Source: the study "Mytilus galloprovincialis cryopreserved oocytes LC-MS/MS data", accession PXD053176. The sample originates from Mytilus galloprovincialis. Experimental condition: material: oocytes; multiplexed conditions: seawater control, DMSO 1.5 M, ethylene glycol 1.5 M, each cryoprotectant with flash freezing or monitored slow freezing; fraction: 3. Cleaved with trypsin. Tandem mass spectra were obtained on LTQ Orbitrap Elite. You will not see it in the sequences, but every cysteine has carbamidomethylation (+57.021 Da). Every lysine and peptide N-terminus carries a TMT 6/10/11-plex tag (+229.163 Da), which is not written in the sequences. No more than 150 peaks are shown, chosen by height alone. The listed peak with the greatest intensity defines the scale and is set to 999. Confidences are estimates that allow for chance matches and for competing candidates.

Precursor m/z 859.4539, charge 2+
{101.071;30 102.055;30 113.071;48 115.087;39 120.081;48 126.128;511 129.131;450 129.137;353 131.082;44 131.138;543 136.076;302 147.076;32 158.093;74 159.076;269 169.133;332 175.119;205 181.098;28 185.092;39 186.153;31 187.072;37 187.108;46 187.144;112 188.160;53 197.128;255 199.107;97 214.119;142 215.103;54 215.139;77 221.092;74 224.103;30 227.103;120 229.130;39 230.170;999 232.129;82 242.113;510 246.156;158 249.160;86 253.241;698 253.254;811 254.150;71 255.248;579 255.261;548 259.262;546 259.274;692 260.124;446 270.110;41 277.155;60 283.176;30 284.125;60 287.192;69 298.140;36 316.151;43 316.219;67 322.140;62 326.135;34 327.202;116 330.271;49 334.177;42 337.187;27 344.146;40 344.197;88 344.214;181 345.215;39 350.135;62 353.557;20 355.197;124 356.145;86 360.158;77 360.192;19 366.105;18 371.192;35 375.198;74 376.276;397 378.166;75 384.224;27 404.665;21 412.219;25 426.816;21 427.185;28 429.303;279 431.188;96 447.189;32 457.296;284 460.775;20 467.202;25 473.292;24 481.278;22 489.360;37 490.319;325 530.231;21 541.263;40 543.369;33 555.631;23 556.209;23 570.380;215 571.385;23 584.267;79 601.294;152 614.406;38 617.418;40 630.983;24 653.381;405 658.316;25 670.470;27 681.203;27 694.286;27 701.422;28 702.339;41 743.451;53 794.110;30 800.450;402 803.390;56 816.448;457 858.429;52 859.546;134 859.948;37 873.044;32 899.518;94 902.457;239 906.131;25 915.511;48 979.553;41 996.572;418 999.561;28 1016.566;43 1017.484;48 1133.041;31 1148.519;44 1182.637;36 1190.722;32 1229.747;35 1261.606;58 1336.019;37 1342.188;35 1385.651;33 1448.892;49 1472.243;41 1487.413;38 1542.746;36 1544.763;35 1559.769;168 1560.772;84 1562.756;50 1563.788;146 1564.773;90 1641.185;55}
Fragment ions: 175.119 -> y1 +R | 246.156 -> y2 +A | 375.198 -> y3 +E | 601.294 -> y5 +PE | 702.339 -> y6 +T | 803.390 -> y7 +T | 902.457 -> y8 +V | 1017.484 -> y9 +D | 1148.519 -> y10 +M | 1261.606 -> y11 +I | 287.192 -> b1 +G | 344.214 -> b2 +G | 457.296 -> b3 +I | 570.380 -> b4 +I | 701.422 -> b5 +M | 816.448 -> b6 +D | 915.511 -> b7 +V | 1016.566 -> b8 +T | 158.093 -> y1-NH3 | 229.130 -> y2-NH3 | 584.267 -> y5-NH3 | 316.219 -> a2 | 429.303 -> a3 | 102.055 -> E immonium | 230.170 -> cleaved tag | 126.128 -> reporter ion | 129.131 -> reporter ion | 129.137 -> reporter ion | 131.138 -> reporter ion | 345.215 -> b2 isotope | 571.385 -> b4 isotope
Match: GGIIMDVTTPEEAR (prob. 99%)
PTMs: only the fixed ones | Calculated mass: 1716.8919 Da | Matched intensity: 31% | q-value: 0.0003 | Neutral mass: 1716.893 Da